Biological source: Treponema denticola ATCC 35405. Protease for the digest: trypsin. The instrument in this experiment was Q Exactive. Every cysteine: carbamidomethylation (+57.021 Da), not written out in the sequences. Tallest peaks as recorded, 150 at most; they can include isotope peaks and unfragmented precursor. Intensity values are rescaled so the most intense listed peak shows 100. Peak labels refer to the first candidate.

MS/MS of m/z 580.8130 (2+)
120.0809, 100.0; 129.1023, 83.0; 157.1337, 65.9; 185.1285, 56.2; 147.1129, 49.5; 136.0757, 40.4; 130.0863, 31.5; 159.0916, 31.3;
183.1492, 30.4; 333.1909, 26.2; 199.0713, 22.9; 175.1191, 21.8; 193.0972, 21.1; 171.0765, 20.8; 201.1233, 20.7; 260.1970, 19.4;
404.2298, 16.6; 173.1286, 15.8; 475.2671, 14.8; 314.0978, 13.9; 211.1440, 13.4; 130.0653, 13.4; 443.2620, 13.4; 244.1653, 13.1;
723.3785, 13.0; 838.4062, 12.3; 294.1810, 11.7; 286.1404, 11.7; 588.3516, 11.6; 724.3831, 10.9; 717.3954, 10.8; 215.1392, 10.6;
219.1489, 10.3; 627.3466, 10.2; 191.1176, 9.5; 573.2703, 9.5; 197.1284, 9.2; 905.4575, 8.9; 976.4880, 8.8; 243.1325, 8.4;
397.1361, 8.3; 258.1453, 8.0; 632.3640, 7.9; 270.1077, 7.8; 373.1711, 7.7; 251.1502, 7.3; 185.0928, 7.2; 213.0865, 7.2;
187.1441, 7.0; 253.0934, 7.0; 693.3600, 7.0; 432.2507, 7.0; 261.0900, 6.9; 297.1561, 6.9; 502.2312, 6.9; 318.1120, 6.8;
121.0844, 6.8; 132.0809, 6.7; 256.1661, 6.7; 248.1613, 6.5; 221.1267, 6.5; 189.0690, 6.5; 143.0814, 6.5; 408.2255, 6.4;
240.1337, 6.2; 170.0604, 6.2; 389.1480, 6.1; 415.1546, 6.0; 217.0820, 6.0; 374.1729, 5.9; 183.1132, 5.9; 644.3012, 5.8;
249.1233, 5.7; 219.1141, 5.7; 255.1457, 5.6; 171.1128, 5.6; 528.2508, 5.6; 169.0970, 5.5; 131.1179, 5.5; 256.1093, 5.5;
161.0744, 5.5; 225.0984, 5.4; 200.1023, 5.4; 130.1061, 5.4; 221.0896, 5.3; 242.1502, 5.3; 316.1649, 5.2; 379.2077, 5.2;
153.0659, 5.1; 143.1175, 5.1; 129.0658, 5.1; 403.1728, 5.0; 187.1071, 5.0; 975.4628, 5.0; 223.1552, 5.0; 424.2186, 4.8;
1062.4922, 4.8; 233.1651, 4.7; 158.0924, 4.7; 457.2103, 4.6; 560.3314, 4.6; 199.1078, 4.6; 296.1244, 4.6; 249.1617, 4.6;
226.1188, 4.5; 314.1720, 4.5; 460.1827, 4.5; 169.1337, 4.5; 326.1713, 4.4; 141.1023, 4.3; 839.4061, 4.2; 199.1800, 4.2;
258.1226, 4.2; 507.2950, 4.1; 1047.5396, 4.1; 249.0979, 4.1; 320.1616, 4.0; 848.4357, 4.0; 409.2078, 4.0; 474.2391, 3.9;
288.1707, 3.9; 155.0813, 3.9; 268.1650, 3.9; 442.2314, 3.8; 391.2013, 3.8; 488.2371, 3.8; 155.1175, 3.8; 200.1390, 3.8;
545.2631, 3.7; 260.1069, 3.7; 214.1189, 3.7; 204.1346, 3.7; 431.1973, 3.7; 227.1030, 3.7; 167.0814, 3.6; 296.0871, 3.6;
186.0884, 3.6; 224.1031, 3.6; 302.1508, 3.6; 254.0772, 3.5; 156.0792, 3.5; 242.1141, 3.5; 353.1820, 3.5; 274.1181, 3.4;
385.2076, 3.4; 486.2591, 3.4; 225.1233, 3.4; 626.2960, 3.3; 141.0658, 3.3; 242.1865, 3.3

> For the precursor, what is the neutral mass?
With 1.00728 as the proton mass, (m/z − 1.00728) × 2 = 1159.611 Da.

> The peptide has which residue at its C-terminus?
Lysine [K].

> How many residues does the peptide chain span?
Residues: 11.

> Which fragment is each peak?
  129.10 y1-H2O
  157.13 a2
  185.13 b2
  147.11 y1
  130.09 y1-NH3
  159.09 imm(W)
  333.19 y2
  404.23 y3
  475.27 y4
  588.35 y5
  717.40 y6
  573.27 b6
  905.46 y8
  976.49 y9
  318.11 int. GME
  256.17 b3
  389.15 int. AGME
  374.17 int. MEL
  200.10 int. AAG
  130.11 y1-H2O 13C
  316.16 y2-NH3
  314.17 int. ELA
  1047.54 y10
  848.44 y7
  260.11 int. AGM
  431.20 int. GMEL
  385.21 int. ELAA

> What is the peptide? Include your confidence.
LAAGMELAAWK
Assignment confidence: 99%

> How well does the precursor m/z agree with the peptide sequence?
The calculated m/z comes out at 580.8103, for an error of +4.7 ppm.